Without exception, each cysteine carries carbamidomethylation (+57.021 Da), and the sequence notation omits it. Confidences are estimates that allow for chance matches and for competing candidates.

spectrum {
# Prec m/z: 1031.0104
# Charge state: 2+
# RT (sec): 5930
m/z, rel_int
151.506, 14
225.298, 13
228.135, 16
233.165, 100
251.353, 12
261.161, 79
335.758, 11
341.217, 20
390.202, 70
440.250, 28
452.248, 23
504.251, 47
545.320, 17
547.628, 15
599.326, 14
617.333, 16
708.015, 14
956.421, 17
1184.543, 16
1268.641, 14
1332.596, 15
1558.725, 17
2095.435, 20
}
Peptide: FLEIGK(+42.01)FDLSNNHPLGM(+15.99)A (prob. 90%)
Mods: acetylation on K6 and oxidation on M17
Calculated monoisotopic mass: 2060.0037 Da
Precursor mass error: +1.2 ppm
Explained intensity: 67%
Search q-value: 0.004
Taxon: Mus musculus
Neutral mass: 2060.006 Da
Peptide ends: one end was not made by the enzyme
Order not fixed by the main ion series: F1-L2, G5-F7, D8-L9, S10-H13, P14-A18
Identified fragments: 233.165 [a2+] | 261.161 [b2+] | 390.202 [b3+] | 504.251 [y5+] | 440.250 [y5-CH4SO+] | 341.217 [int(IGK(+42.01))] | 956.421 [y9+] | 1558.725 [y14+] | 228.135 [int(GK(+42.01))] | 1184.543 [y11+]

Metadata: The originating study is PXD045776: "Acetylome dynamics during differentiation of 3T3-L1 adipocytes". Origin (species): Mus musculus. Conditions of this sample: strain: 3T3-L1; material: differentiating adipocyte cells; extract: acetyl-lysine peptide immunoaffinity enrichment. Digestion of the proteins employed trypsin. The instrument used was Q Exactive HF.